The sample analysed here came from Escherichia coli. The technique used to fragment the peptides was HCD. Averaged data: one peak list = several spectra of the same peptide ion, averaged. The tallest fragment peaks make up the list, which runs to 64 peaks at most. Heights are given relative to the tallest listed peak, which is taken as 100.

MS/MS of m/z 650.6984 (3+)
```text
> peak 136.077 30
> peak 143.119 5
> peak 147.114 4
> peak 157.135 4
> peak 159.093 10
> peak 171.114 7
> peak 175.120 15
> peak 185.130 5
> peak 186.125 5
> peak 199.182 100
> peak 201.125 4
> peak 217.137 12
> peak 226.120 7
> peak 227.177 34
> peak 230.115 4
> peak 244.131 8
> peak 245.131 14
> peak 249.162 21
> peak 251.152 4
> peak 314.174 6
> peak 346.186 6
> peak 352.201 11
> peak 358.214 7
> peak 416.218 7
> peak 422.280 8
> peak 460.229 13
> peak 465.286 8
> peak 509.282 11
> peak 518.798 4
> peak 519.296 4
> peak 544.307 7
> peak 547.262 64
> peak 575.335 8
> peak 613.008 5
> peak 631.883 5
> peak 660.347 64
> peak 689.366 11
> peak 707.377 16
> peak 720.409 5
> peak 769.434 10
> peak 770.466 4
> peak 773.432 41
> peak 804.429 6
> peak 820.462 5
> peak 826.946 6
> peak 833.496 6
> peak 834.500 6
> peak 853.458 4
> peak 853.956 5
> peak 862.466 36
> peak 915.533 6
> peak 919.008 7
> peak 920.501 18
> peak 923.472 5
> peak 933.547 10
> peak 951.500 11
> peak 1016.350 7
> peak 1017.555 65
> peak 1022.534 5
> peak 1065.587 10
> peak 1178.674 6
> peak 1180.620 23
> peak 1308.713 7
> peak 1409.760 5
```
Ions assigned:
175.120  y1
346.186  y3
460.229  y4
547.262  y5
660.347  y6
773.432  y7
920.501  y8
1017.555  y9
509.282  y9^2
1180.620  y10
1308.713  y11
1409.760  y12
769.434  y13^2
826.946  y14^2
862.466  y15^2
919.008  y16^2
613.008  y16^3
227.177  b2
933.547  b8
853.458  y15-18^2
853.956  y15-17^2
915.533  b8-18
199.182  a2
157.135  internal-IA-28
185.130  internal-IA
201.125  internal-LS
217.137  internal-PF-28
244.131  internal-DK
245.131  internal-PF
358.214  internal-PFL
416.218  internal-ADKT
136.077  imm(Y)
Top candidate: IIADKTKYPFLLSNGNR - 99%
PTMs: none
Elemental formula: C89H144N24O25
Intensity explained: 74%
Cleavages seen: 15 of 16
Stretches of unproven order: G15-N16